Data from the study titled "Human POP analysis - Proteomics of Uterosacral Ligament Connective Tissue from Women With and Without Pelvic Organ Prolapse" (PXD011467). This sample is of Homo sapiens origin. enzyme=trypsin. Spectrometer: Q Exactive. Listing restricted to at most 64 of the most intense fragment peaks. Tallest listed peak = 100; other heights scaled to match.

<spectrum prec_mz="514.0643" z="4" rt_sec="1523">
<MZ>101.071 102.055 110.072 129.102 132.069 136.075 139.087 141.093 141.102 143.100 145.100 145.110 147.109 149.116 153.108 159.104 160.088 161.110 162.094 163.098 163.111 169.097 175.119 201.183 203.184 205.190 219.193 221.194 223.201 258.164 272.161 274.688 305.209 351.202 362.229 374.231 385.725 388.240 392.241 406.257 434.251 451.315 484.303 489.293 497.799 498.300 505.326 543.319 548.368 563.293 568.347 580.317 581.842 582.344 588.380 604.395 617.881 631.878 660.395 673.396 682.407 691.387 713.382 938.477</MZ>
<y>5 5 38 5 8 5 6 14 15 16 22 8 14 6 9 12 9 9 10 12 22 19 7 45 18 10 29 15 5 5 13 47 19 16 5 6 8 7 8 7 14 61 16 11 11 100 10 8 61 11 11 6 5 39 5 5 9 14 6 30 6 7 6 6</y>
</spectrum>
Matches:
1) [+304.2054]-EEK[+304.2054]PAVTAAPK[+304.2054] (99%)
PTMs: an iTRAQ 8-plex tag on the N-terminus, an iTRAQ 8-plex tag on K3 and an iTRAQ 8-plex tag on K11
Intensity explained: 47%
Bond coverage: 8 of 10
Source protein: Alpha-crystallin B chain (CRYAB, P02511)
Organism: Homo sapiens
Neutral mass: 2052.228 Da
Order taken from the database: P4-A5
Annotated peaks: 102.055 is Imm-E; 141.102 is int PA-CO; 169.097 is int PA; 272.161 is int AVT; 274.688 is y2++; 305.209 is cleaved tag; 406.257 is a1; 434.251 is b1; 451.315 is y1; 489.293 is b3-H2O++; 498.300 is b3++; 548.368 is y2; 563.293 is b2; 582.344 is b5++; 631.878 is b6++; 673.396 is b7-H2O++; 682.407 is b7++